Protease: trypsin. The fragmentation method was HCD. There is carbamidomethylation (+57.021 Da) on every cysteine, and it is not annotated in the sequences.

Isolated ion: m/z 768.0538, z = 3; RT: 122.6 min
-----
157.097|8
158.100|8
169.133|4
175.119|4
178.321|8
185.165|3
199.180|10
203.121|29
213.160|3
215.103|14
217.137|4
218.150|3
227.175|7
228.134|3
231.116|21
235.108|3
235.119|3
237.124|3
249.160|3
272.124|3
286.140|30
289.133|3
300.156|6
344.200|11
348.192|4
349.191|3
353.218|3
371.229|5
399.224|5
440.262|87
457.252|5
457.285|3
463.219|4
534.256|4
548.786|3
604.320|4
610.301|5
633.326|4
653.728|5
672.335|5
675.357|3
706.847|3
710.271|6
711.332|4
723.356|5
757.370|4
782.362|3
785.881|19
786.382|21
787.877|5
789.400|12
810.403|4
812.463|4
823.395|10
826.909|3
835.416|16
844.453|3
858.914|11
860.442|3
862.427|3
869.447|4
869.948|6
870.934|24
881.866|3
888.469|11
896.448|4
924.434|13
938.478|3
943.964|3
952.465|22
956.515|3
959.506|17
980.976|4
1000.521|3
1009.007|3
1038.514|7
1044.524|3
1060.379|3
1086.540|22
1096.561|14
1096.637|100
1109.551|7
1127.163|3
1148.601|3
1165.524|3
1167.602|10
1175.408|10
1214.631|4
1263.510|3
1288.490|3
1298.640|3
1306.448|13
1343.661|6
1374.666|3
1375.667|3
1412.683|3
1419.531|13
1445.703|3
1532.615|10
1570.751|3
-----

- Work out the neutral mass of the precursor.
  Subtract 1.00728 from the m/z and multiply the result by 3: 2301.140 Da.

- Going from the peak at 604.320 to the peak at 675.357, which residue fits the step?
  The spacing of 71.037 matches alanine (A), whose residue mass is 71.037.

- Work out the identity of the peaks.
  175.119	y1
457.252	y5
604.320	y6
675.357	y7
888.469	y9
959.506	y10
1096.561	y11
548.786	y11^2
1167.602	y12
1298.640	y13
1412.683	y14
706.847	y14^2
1570.751	y16
785.881	y16^2
835.416	y17^2
870.934	y18^2
952.465	y19^2
1009.007	y20^2
1044.524	y21^2
215.103	b2
286.140	b3
399.224	b4
633.326	b6
757.370	b15^2
826.909	y17-17^2
862.427	y18-17^2
371.229	a4
228.134	AVG internal
300.156	DAL internal
348.192	ALY internal
463.219	DALY internal
786.382	y16^2 iso1

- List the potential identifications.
  1) VDALYAVGTNMAHAVNAFGPGAR	firm
Probable second peptide in the scan: MVILMDDEDRENEGDIIMAAEACKPEHINFMAK [z=5] - y2 218.150, b2 231.116, b3 344.200, y3 349.191, b4 457.285, y5 610.301, y7 860.442, y9 1086.540, y10 1214.631, y11 1374.666, y12 1445.703